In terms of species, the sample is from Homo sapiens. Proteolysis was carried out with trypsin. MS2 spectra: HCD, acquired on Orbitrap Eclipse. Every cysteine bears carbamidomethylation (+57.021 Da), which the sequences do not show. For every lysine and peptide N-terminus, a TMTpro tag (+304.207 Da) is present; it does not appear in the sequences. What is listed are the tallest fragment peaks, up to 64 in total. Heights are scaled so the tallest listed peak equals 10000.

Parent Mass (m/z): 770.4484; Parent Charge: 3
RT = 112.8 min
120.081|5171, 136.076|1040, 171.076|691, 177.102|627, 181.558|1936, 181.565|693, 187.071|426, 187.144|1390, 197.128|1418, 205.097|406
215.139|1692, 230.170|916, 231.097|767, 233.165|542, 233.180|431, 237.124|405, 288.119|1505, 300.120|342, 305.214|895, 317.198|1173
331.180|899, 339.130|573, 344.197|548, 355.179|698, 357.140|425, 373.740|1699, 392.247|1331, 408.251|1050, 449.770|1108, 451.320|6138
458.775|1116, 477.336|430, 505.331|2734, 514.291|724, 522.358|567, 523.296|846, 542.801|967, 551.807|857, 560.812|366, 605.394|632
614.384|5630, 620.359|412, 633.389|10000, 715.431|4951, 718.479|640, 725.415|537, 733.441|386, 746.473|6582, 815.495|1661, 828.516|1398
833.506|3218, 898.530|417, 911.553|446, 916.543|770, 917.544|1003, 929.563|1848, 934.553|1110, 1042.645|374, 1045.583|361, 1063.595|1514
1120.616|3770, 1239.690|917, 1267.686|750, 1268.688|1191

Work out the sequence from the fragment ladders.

Precursor at m/z 770.4484 and 3+, hence neutral mass 2308.323 Da.

Reading from the C-terminal end, the y series starts at water plus a proton (19.018):
y1 451.320: +432.302 = K(+304.21)
y2 614.384: +163.064 = Y
y3 715.431: +101.047 = T
y4 828.516: +113.085 = L/I
y5 929.563: +101.047 = T
y6 1042.645: +113.082 = L/I
The last y ion falls 1266.69 short of MH+, which corresponds to a gap, not read here

b series | from N-terminus | start H+ (1.007):
b1 392.247: +391.240 = S with the terminal +304.21
b2 505.331: +113.084 = L/I
b3 633.389: +128.058 = Q
b4 746.473: +113.084 = L/I
b5 833.506: +87.033 = S
b6 934.553: +101.047 = T
b7 1063.595: +129.042 = E
b8 1120.616: +57.021 = G
b9 1267.686: +147.070 = F

Answer: the peptide is SLQLSTEGFITLTYK, with calculated mass 2308.318 Da. Caveat: nothing in these steps tells L from I.

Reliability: 99%
Peak labels:
- 633.389: b3
- 746.473: b4
- 451.320: y1
- 614.384: y2
- 120.081: imm F
- 715.431: y3
- 1120.616: b8
- 833.506: b5
- 505.331: b2
- 929.563: y5
- 215.139: int IT
- 815.495: b5-H2O
- 1063.595: b7
- 288.119: int TEG
- 197.128: int IT-H2O
- 828.516: y4
- 187.144: int IT-CO
- 392.247: b1
- 934.553: b6
- 136.076: imm Y
- 1239.690: a9
- 305.214: intact tag
- 916.543: b6-H2O
- 231.097: int TE
- 1267.686: b9
- 718.479: a4
- 605.394: a3
- 177.102: int GF-CO
- 911.553: y5-H2O
- 477.336: a2
- 187.071: int EG
- 205.097: int GF
- 1042.645: y6
- 1045.583: b7-H2O